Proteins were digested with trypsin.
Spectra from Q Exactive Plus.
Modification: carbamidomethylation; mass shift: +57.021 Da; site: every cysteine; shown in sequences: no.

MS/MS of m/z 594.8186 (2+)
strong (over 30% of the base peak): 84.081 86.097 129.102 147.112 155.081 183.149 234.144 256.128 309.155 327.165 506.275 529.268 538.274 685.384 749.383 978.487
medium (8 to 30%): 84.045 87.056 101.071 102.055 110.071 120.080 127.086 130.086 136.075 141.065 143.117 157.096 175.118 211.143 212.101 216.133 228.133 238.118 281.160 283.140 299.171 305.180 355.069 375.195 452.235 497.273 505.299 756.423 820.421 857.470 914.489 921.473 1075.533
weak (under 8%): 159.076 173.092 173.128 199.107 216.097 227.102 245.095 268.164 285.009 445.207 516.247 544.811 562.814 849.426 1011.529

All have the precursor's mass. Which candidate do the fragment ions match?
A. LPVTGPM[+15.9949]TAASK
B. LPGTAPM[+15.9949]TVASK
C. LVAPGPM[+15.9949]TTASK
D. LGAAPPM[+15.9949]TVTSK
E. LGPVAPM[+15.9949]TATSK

Candidate B: LPGTAPM[+15.9949]TVASK. b and y ions with a match: 7 for A, 13 for B, 5 for C, 4 for D and 6 for E.

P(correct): 99%
Peak assignments:
ion	m/z
y11^2+	538.274
Imm-L/I	86.097
y7	749.383
y1-H2O	129.102
Imm-K-NH3	84.081
y7-CH4SO	685.384
y11-H2O^2+	529.268
PG internal	155.081
y10	978.487
a2	183.149
PGT internal	256.128
y1	147.112
y2	234.144
y11-CH4SO^2+	506.275
PGTA internal	327.165
y10-CH4SO	914.489
y3	305.180
y1-NH3	130.086
b2	211.143
y8	820.421
PGT-H2O internal	238.118
y7^2+	375.195
y8-CH4SO	756.423
PG-CO internal	127.086
y9	921.473
y11	1075.533
y9-H2O^2+	452.235
y9-CH4SO	857.470
y5	505.299
GT-H2O internal	141.065
y2-H2O	216.133
PM[+15.9949]TVA internal	516.247
GT internal	159.076
b3	268.164
TA internal	173.092
precursor-CH4SO^2+	562.814
PM[+15.9949]TV internal	445.207
PM[+15.9949] internal	245.095